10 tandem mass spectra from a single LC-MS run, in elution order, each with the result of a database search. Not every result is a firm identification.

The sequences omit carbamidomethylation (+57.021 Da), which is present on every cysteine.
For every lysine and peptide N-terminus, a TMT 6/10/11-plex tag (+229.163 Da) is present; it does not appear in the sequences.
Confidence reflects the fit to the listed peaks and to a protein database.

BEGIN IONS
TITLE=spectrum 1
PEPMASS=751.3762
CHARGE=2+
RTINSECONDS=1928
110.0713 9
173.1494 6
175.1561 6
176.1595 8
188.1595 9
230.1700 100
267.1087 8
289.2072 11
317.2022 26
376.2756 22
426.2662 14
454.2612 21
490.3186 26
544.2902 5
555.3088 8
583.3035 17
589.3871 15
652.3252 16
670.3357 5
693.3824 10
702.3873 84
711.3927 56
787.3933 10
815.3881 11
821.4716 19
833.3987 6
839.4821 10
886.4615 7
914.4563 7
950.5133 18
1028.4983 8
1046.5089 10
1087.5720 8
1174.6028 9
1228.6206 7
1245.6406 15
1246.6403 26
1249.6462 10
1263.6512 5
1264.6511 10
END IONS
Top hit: SHES[+79.9663]YVNK 0.99
Matched peaks: 110.0713 Imm-H, 230.1700 cleaved tag, 267.1087 int HE, 289.2072 a1, 317.2022 b1, 376.2756 y1, 426.2662 a2, 454.2612 b2, 490.3186 y2, 544.2902 y7-H3PO4^2, 555.3088 a3, 583.3035 b3, 589.3871 y3, 652.3252 b4-H3PO4, 702.3873 p-H3PO4^2, 815.3881 b5-H3PO4, 821.4716 y5-H3PO4, 914.4563 b6-H3PO4, 950.5133 y6-H3PO4, 1028.4983 b7-H3PO4, 1087.5720 y7-H3PO4

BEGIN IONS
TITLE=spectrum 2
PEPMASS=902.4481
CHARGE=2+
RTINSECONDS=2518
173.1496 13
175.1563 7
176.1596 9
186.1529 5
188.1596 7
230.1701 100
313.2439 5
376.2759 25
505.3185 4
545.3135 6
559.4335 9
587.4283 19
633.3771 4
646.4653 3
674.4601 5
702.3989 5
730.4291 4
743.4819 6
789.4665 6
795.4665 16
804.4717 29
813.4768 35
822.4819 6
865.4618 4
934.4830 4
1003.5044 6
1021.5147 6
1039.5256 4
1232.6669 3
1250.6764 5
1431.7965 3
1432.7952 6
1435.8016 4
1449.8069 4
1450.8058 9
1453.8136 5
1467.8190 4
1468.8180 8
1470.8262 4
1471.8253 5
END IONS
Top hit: KSS[+79.9663]YS[+79.9663]QEK 0.95
Matched peaks: 230.1701 cleaved tag, 376.2759 y1, 505.3185 y2, 559.4335 a1, 587.4283 b1, 633.3771 y3, 646.4653 a2, 674.4601 b2, 702.3989 y4-H3PO4, 743.4819 b3-H3PO4, 865.4618 y5-H3PO4

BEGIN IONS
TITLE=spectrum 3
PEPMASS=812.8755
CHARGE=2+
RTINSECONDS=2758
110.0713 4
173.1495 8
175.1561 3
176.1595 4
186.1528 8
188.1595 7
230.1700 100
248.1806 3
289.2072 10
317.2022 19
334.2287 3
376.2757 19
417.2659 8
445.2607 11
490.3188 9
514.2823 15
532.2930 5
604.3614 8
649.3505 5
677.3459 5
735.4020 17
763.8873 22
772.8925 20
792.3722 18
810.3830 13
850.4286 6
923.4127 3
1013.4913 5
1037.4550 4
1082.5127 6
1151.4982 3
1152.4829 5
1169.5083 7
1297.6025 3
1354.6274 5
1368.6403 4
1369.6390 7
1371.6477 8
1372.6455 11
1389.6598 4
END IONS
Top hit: SQS[+79.9663]YDMNNK 0.99
Matched peaks: 230.1700 cleaved tag, 289.2072 a1, 317.2022 b1, 376.2757 y1, 417.2659 a2, 445.2607 b2, 490.3188 y2, 514.2823 b3-H3PO4, 604.3614 y3, 677.3459 b4-H3PO4, 735.4020 y4, 763.8873 p-H3PO4^2, 792.3722 b5-H3PO4, 850.4286 y5, 923.4127 b6-H3PO4, 1013.4913 y6, 1037.4550 b7-H3PO4, 1082.5127 y7-H3PO4, 1151.4982 b8-H3PO4

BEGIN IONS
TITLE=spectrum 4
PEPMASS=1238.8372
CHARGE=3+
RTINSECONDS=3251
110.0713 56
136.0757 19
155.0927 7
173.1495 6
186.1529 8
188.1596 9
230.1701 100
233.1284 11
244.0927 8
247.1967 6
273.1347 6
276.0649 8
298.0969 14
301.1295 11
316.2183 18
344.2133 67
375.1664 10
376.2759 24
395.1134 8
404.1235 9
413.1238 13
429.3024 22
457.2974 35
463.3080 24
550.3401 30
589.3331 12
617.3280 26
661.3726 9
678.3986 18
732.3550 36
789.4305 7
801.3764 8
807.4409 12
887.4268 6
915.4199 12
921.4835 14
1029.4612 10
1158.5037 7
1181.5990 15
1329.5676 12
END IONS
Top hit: NLCDS[+79.9663]NNEGNYHCDQECNPYNEQSSK 0.99
Matched peaks: 110.0713 Imm-H, 136.0757 Imm-Y, 230.1701 cleaved tag, 244.0927 int NE, 273.1347 int YH-CO, 276.0649 int CD, 298.0969 int HC, 301.1295 int YH, 316.2183 a1, 344.2133 b1, 375.1664 int NPY, 376.2759 y1, 404.1235 int CDQ, 413.1238 int HCD, 429.3024 a2, 457.2974 b2, 463.3080 y2, 550.3401 y3, 589.3331 a3, 617.3280 b3, 661.3726 y4-NH3, 678.3986 y4, 732.3550 b4, 789.4305 y5-H2O, 801.3764 b5-H3PO4, 807.4409 y5, 915.4199 b6-H3PO4, 921.4835 y6, 1029.4612 b7-H3PO4, 1158.5037 b8-H3PO4, 1181.5990 y8, 1329.5676 b10-H3PO4

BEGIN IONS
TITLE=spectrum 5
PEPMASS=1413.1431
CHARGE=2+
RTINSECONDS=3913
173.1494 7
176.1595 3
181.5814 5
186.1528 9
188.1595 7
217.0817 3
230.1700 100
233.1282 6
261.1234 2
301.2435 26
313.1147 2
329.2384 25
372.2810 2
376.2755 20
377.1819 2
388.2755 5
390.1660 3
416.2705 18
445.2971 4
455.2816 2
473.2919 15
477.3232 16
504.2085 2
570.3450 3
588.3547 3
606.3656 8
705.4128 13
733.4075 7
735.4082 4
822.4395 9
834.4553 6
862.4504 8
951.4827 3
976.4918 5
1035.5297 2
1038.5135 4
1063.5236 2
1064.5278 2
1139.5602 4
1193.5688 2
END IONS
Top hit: VSGPYENSENS[+79.9663]NVTSESEETK 0.85; or VSGPYENS[+79.9663]ENSNVTSESEETK 0.05
Matched peaks (top candidate): 217.0817 int SE, 230.1700 cleaved tag, 233.1282 int PY-CO, 261.1234 int PY, 301.2435 a1, 329.2384 b1, 376.2755 y1, 388.2755 a2, 390.1660 int PYE, 416.2705 b2, 445.2971 a3, 455.2816 b3-H2O, 473.2919 b3, 477.3232 y2, 504.2085 int PYEN, 570.3450 b4, 588.3547 y3-H2O, 606.3656 y3, 705.4128 a5, 733.4075 b5, 735.4082 y4, 822.4395 y5, 834.4553 a6, 862.4504 b6, 951.4827 y6, 976.4918 b7, 1035.5297 a8, 1038.5135 y7, 1063.5236 b8, 1064.5278 b8+i, 1139.5602 y8

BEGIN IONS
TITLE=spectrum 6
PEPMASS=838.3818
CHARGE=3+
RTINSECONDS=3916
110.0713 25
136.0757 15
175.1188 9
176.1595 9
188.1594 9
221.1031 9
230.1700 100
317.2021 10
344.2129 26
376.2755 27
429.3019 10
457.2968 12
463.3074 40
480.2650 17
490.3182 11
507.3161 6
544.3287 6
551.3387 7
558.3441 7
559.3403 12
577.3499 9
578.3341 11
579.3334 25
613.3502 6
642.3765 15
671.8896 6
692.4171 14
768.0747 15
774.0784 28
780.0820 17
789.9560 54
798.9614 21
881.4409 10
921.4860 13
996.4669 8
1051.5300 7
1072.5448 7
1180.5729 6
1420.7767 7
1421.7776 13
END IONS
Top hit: SYVLNDEETYEHM[+15.9949]S[+79.9663]NK 0.50; or SYVLNDEETY[+79.9663]EHM[+15.9949]SNK 0.30; or SYVLNDEET[+79.9663]YEHM[+15.9949]SNK 0.20
Matched peaks (top candidate): 110.0713 Imm-H, 136.0757 Imm-Y, 230.1700 cleaved tag, 317.2021 b1, 376.2755 y1, 480.2650 b2, 490.3182 y2, 551.3387 a3, 559.3403 y3-H3PO4, 579.3334 b3, 692.4171 b4, 921.4860 b6

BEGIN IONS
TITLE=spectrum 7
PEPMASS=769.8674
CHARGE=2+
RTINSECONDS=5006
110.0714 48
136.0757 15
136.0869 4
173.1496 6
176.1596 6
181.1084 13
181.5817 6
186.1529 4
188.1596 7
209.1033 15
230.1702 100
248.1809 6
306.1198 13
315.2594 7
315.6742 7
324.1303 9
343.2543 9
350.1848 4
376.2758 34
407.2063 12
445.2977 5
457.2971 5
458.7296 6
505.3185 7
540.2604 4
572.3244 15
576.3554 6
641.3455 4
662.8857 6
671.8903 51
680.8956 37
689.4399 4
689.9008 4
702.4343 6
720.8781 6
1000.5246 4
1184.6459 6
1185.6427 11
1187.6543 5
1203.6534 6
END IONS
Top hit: LNDS[+79.9663]SGLS[+79.9663]K 0.85; or LNDS[+79.9663]S[+79.9663]GLSK 0.15
Matched peaks (top candidate): 230.1702 cleaved tag, 315.2594 a1, 343.2543 b1, 376.2758 y1, 445.2977 y2-H3PO4, 457.2971 b2, 572.3244 b3, 641.3455 b4-H3PO4, 702.4343 y5-H3PO4, 720.8781 p-H3PO4^2

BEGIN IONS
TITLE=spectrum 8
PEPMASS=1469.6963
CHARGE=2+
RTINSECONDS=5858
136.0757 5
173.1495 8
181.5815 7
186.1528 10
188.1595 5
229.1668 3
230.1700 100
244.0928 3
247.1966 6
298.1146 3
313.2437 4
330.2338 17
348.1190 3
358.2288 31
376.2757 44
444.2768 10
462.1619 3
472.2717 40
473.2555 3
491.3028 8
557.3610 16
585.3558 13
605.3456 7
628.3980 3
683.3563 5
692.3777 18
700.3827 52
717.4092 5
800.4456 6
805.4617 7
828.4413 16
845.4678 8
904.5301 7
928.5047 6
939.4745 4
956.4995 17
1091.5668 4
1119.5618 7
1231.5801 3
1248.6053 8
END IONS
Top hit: QNIDQQYEINNSY[+79.9663]DVISNDK 0.75; or QNIDQQYEINNS[+79.9663]YDVISNDK 0.20
Matched peaks (top candidate): 136.0757 Imm-Y, 230.1700 cleaved tag, 244.0928 int DQ, 330.2338 a1, 358.2288 b1, 376.2757 y1, 444.2768 a2, 472.2717 b2, 491.3028 y2, 557.3610 a3, 585.3558 b3, 605.3456 y3, 683.3563 b4-NH3, 692.3777 y4, 700.3827 b4, 800.4456 a5, 805.4617 y5, 828.4413 b5, 904.5301 y6, 928.5047 a6, 939.4745 b6-NH3, 956.4995 b6, 1091.5668 a7, 1119.5618 b7, 1231.5801 b8-NH3, 1248.6053 b8

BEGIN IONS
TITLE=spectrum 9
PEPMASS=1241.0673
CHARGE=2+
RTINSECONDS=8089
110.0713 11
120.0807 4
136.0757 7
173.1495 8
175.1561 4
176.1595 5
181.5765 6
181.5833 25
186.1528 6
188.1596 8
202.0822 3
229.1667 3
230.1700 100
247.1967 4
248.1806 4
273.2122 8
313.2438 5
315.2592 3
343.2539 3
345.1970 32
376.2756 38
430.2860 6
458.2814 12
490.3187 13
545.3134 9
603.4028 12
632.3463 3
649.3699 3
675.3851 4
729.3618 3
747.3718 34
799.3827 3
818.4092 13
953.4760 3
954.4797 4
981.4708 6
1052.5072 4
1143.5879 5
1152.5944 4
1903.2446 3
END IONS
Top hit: DLSSDAYAS[+79.9663]YESS[+79.9663]ILNK 0.25; or DLSSDAYAS[+79.9663]YES[+79.9663]SILNK 0.20; or DLSSDAYASY[+79.9663]ES[+79.9663]SILNK 0.15; or DLSSDAYASY[+79.9663]ESS[+79.9663]ILNK 0.15
Matched peaks (top candidate): 136.0757 Imm-Y, 230.1700 cleaved tag, 345.1970 b1, 376.2756 y1, 430.2860 a2, 458.2814 b2, 490.3187 y2, 545.3134 b3, 603.4028 y3, 632.3463 b4, 729.3618 b5-H2O, 747.3718 b5, 818.4092 b6, 953.4760 a7, 954.4797 a7+i, 981.4708 b7, 1052.5072 b8

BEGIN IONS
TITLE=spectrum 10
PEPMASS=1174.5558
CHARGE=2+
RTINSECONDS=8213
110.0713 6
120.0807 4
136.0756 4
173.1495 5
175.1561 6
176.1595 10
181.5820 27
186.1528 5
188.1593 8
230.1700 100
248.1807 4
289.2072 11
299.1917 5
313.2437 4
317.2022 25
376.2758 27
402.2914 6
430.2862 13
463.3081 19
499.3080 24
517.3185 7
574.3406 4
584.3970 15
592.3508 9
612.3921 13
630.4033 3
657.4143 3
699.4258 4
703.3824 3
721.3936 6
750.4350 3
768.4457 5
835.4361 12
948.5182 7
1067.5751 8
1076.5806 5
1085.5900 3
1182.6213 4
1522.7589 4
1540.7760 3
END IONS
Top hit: SLSLS[+79.9663]S[+79.9663]TTSFINEESK 0.45; or SLSLS[+79.9663]STT[+79.9663]SFINEESK 0.15; or SLSLS[+79.9663]ST[+79.9663]TSFINEESK 0.15; or SLSLSS[+79.9663]T[+79.9663]TSFINEESK 0.05
Matched peaks (top candidate): 120.0807 Imm-F, 230.1700 cleaved tag, 289.2072 a1, 317.2022 b1, 376.2758 y1, 402.2914 a2, 430.2862 b2, 463.3081 y2, 499.3080 b3-H2O, 517.3185 b3, 574.3406 y3-H2O, 592.3508 y3, 612.3921 b4-H2O, 630.4033 b4, 699.4258 b5-H3PO4, 703.3824 y4-H2O, 721.3936 y4, 835.4361 y5, 948.5182 y6, 1182.6213 y8

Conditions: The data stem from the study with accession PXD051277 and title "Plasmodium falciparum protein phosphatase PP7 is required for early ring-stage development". Derived from Plasmodium falciparum 3D7. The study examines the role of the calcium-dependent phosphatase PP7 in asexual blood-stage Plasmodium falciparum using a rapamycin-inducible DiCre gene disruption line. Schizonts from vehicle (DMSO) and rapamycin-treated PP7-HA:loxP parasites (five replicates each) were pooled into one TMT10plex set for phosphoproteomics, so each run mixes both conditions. Sample details: strain: 3D7 DiCre PP7-HA:loxP; material: schizonts (saponin-lysed parasite pellet); medium: RPMI 1640 with Albumax II in human erythrocytes; extract: SMOAC phosphopeptide enrichment, basic reversed-phase fractionation; tmt channels: vehicle (DMSO) vs rapamycin-induced PP7 disruption, 5 each; fraction: fraction 4. Digest: trypsin. The peptide ions were fragmented by HCD; the mass spectrometer was Orbitrap Eclipse.